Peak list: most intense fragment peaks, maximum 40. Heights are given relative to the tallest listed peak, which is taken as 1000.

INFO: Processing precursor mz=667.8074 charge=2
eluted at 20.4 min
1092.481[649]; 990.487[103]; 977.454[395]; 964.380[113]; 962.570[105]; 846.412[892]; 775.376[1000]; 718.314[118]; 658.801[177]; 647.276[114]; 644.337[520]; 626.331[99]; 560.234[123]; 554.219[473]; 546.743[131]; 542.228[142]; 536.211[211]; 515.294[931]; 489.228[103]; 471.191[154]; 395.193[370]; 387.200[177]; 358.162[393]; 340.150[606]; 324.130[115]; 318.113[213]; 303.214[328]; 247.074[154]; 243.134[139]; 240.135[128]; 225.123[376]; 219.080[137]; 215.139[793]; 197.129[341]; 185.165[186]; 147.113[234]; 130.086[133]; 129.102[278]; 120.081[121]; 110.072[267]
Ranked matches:
* ELDMAMEPDRK (prob. 0.99)
Modifications: none; Elemental formula: C54H91N15O20S2; Calculated monoisotopic mass: 1333.6006 Da; Explained intensity: 76%; Bonds covered: 8 of 10; From protein: Catenin beta-1 (CTNNB1, P35222); Order not fixed by the main ion series: E1-L2, P8-D9
Peak labels: y(1)-18 129.102, y(1)-17 130.086, y(1) 147.113, a(2) 215.139, int. DM-28 219.080, b(2)-18 225.123, b(2) 243.134, int. DM 247.074, y(2) 303.214, int. DMA 318.113, b(3)-18 340.150, b(3) 358.162, b(4)-18 471.191, y(8)^2+ 489.228, y(4) 515.294, b(5)-18 542.228, y(9)^2+ 546.743, b(5) 560.234, y(5)-18 626.331, y(5) 644.337, prec-18^2+ 658.801, y(6) 775.376, y(7) 846.412, y(8) 977.454, y(9) 1092.481

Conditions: The sample is from Homo sapiens. The sample: method: Q Exactive, LC-MS/MS. Fragmentation mode: HCD.